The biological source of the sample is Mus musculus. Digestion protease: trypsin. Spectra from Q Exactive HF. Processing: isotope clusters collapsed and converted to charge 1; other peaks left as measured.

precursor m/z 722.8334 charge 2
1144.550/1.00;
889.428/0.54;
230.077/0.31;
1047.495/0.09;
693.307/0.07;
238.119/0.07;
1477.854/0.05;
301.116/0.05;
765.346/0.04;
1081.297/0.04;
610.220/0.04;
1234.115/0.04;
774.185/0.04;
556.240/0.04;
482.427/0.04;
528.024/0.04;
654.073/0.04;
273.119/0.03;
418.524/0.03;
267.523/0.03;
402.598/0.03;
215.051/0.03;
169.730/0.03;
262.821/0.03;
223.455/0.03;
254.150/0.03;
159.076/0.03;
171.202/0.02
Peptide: GGDAPSAPVAADDSSK
Estimated probability: 90%
PTMs: none | Calculated mass: 1443.6478 Da | Intensity explained: 75% | Backbone bonds with an ion: 5 of 15 | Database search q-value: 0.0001 | Protein: Testis-specific Y-encoded-like protein 4 (Tspyl4, Q8VD63) | Measured neutral mass: 1443.652 Da | Order not fixed by the main ion series: G1-D3, S6-A7, P8-V9, A10-K16
Interpreted peaks: 159.076 int SA | 230.077 b3 | 273.119 a4 | 301.116 b4 | 556.240 b7 | 693.307 y7 | 889.428 y9 | 1047.495 y11 | 1144.550 y12